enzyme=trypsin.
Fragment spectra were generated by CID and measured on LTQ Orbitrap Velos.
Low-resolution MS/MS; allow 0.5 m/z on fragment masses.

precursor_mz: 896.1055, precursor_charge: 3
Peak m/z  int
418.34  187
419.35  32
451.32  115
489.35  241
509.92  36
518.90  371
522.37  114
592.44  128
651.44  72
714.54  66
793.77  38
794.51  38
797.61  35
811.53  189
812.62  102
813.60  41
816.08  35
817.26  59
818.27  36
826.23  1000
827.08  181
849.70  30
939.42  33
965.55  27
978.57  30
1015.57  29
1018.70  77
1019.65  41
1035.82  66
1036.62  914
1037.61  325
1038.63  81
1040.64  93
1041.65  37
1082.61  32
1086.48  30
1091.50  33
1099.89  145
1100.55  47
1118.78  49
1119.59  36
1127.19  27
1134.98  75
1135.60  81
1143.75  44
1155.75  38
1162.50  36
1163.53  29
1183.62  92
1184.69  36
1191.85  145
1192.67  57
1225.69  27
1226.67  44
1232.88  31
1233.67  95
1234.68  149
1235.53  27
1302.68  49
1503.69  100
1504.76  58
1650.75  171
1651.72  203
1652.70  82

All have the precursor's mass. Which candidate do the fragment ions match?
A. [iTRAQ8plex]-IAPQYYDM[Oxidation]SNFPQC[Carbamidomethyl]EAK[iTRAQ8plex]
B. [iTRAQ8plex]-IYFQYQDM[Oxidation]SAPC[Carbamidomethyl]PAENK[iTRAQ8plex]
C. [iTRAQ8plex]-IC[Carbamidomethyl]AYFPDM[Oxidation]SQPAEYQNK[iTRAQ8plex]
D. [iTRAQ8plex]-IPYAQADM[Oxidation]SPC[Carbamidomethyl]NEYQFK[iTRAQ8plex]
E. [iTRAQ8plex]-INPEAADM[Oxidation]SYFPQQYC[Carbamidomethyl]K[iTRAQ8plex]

Answer: A ([iTRAQ8plex]-IAPQYYDM[Oxidation]SNFPQC[Carbamidomethyl]EAK[iTRAQ8plex]). Tally of matched b and y ions: 19 for A, 5 for B, 6 for C, 7 for D and 6 for E.

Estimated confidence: 0.99
Ions assigned: 418.34 b(1), 419.35 b(1) iso1, 451.32 y(1), 489.35 b(2), 518.90 y(6)^2, 522.37 y(2), 592.44 y(7)^2, 651.44 y(3), 714.54 b(4), 794.51 y(4)-NH3, 811.53 y(4), 812.62 y(4) iso1, 826.23 b(11)^2, 939.42 y(5), 1036.62 y(6), 1037.61 y(6) iso1, 1040.64 b(6), 1041.65 b(6) iso1, 1099.89 y(15)^2, 1134.98 y(16)^2, 1155.75 b(7), 1183.62 y(7), 1184.69 y(7) iso1, 1302.68 b(8), 1503.69 b(10), 1504.76 b(10) iso1, 1650.75 b(11), 1651.72 b(11) iso1